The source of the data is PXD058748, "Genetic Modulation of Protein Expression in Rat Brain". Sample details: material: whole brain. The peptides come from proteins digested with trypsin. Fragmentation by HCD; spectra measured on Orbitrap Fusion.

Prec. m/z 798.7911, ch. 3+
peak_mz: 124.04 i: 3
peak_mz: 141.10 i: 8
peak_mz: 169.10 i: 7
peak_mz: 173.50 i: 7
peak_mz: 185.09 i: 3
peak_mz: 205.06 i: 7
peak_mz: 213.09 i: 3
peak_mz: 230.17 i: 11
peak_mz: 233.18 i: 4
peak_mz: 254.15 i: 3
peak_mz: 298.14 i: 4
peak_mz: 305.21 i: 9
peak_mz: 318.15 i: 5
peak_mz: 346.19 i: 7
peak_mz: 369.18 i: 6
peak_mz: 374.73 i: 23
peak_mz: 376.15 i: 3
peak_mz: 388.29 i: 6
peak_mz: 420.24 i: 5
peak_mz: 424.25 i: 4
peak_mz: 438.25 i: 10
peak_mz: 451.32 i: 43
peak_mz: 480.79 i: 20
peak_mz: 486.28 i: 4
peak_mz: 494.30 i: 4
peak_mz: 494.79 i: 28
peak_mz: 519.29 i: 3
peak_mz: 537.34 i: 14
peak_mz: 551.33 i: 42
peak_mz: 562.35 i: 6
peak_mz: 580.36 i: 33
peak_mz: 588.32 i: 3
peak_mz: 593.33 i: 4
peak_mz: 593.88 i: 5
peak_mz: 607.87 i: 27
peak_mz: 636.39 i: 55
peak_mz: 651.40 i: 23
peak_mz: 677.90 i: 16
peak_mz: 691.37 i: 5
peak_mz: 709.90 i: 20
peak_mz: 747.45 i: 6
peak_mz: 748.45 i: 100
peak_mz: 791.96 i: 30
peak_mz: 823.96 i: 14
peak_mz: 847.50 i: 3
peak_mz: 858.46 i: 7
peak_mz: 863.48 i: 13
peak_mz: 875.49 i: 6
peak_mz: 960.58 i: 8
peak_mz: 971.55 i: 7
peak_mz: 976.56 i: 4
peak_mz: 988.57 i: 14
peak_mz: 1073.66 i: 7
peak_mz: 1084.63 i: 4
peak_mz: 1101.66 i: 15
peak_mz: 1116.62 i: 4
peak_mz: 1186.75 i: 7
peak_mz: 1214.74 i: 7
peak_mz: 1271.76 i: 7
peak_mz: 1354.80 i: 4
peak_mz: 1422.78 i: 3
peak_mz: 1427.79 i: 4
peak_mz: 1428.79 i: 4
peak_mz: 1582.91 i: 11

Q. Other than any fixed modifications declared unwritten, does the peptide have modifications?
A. Yes, the following: a TMTpro tag on the N-terminus, oxidation on M10 and a TMTpro tag on K16.

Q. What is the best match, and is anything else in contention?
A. [TMTpro]-DRDLAILLGM[Oxidation]LDPAEK[TMTpro]
Confidence in the match: near certain, 99%

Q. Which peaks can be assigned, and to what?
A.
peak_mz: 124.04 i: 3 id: unassigned
peak_mz: 141.10 i: 8 id: internal PA-28
peak_mz: 169.10 i: 7 id: internal PA
peak_mz: 173.50 i: 7 id: unassigned
peak_mz: 185.09 i: 3 id: internal DP-28
peak_mz: 205.06 i: 7 id: internal GM[Oxidation]
peak_mz: 213.09 i: 3 id: internal DP
peak_mz: 230.17 i: 11 id: unassigned
peak_mz: 233.18 i: 4 id: unassigned
peak_mz: 254.15 i: 3 id: unassigned
peak_mz: 298.14 i: 4 id: internal PAE
peak_mz: 305.21 i: 9 id: whole tag
peak_mz: 318.15 i: 5 id: internal LGM[Oxidation]
peak_mz: 346.19 i: 7 id: b3^2
peak_mz: 369.18 i: 6 id: unassigned
peak_mz: 374.73 i: 23 id: y4^2
peak_mz: 376.15 i: 3 id: internal M[Oxidation]LD
peak_mz: 388.29 i: 6 id: unassigned
peak_mz: 420.24 i: 5 id: b1
peak_mz: 424.25 i: 4 id: unassigned
peak_mz: 438.25 i: 10 id: b5^2
peak_mz: 451.32 i: 43 id: y1
peak_mz: 480.79 i: 20 id: unassigned
peak_mz: 486.28 i: 4 id: b6-17^2
peak_mz: 494.30 i: 4 id: unassigned
peak_mz: 494.79 i: 28 id: b6^2
peak_mz: 519.29 i: 3 id: unassigned
peak_mz: 537.34 i: 14 id: unassigned
peak_mz: 551.33 i: 42 id: b7^2
peak_mz: 562.35 i: 6 id: y2-18
peak_mz: 580.36 i: 33 id: y2
peak_mz: 588.32 i: 3 id: unassigned
peak_mz: 593.33 i: 4 id: unassigned
peak_mz: 593.88 i: 5 id: unassigned
peak_mz: 607.87 i: 27 id: b8^2
peak_mz: 636.39 i: 55 id: b9^2
peak_mz: 651.40 i: 23 id: y3
peak_mz: 677.90 i: 16 id: unassigned
peak_mz: 691.37 i: 5 id: b3
peak_mz: 709.90 i: 20 id: b10^2
peak_mz: 747.45 i: 6 id: unassigned
peak_mz: 748.45 i: 100 id: y4
peak_mz: 791.96 i: 30 id: unassigned
peak_mz: 823.96 i: 14 id: b12^2
peak_mz: 847.50 i: 3 id: a5
peak_mz: 858.46 i: 7 id: b5-17
peak_mz: 863.48 i: 13 id: y5
peak_mz: 875.49 i: 6 id: b5
peak_mz: 960.58 i: 8 id: a6
peak_mz: 971.55 i: 7 id: b6-17
peak_mz: 976.56 i: 4 id: y6
peak_mz: 988.57 i: 14 id: b6
peak_mz: 1073.66 i: 7 id: a7
peak_mz: 1084.63 i: 4 id: b7-17
peak_mz: 1101.66 i: 15 id: b7
peak_mz: 1116.62 i: 4 id: y8-64
peak_mz: 1186.75 i: 7 id: a8
peak_mz: 1214.74 i: 7 id: b8
peak_mz: 1271.76 i: 7 id: b9
peak_mz: 1354.80 i: 4 id: b10-64
peak_mz: 1422.78 i: 3 id: unassigned
peak_mz: 1427.79 i: 4 id: unassigned
peak_mz: 1428.79 i: 4 id: unassigned
peak_mz: 1582.91 i: 11 id: b12-64

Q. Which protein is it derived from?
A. Peroxiredoxin-6 (Prdx6, O35244), residues 107 to 122.

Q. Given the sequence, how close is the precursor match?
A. Calc. m/z 798.7901, error +1.2 ppm.

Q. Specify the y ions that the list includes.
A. y1, y2, y3, y4, y5 and y6.

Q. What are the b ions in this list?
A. b1, b3, b5, b6, b7, b8, b9, b10 and b12.